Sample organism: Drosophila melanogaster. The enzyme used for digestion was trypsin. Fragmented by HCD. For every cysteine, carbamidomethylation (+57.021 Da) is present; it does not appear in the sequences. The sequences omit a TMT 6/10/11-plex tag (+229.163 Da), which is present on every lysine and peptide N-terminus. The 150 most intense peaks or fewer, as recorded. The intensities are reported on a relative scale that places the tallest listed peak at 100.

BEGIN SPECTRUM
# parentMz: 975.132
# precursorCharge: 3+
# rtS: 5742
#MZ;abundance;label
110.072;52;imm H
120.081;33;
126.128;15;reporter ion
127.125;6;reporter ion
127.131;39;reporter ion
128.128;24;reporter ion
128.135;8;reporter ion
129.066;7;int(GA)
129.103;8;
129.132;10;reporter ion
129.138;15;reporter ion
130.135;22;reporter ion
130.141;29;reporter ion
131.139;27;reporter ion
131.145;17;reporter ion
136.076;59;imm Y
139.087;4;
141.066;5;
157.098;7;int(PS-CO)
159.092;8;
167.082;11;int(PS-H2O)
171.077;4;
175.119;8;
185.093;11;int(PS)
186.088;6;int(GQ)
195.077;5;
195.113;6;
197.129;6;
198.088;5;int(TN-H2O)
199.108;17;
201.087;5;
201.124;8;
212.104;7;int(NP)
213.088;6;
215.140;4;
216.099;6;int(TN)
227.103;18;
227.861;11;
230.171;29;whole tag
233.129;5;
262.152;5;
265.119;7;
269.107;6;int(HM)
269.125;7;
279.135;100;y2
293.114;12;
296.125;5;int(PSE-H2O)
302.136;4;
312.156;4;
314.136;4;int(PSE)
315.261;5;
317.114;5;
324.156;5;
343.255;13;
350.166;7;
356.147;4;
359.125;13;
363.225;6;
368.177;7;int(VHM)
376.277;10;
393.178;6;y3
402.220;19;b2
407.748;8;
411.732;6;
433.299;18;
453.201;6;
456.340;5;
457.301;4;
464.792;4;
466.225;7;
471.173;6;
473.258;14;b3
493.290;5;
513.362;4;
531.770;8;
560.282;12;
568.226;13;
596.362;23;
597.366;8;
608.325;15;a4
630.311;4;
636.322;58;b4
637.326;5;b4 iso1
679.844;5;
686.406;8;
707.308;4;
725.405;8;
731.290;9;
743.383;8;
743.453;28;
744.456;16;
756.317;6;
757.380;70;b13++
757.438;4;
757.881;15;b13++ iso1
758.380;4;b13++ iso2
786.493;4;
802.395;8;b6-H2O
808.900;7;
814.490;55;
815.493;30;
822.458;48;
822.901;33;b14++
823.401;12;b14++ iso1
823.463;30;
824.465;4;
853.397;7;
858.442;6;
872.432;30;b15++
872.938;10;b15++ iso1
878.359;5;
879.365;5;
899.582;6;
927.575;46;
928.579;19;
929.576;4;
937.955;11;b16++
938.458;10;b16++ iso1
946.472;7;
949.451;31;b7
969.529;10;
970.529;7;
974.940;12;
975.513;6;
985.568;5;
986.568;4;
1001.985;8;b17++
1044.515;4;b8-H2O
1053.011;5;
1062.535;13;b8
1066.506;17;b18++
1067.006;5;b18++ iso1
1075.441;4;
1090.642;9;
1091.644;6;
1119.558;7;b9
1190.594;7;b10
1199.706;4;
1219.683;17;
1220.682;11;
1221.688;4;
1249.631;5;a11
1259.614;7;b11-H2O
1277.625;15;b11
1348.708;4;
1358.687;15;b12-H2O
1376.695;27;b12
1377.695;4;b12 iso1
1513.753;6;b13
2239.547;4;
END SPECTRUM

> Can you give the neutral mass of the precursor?
2922.374 Da, from (m/z − 1.00728) × 3.

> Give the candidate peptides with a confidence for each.
GDAYPSEIGASVHMVMQELGQTNPY
Assignment confidence: 99%

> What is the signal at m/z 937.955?
m/z: 937.955 | Ion: b16++ | Description: the first 16 residues (GDAYPSEIGASVHMVM), charge 2+

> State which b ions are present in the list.
b2, b3, b4, b7, b8, b9, b10, b11, b12, b13, b14, b15, b16, b17 and b18.

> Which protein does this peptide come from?
Ferrochelatase, mitochondrial (FeCh, Q9V9S8), residues 233 to 257.

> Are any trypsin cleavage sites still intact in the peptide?
There are none.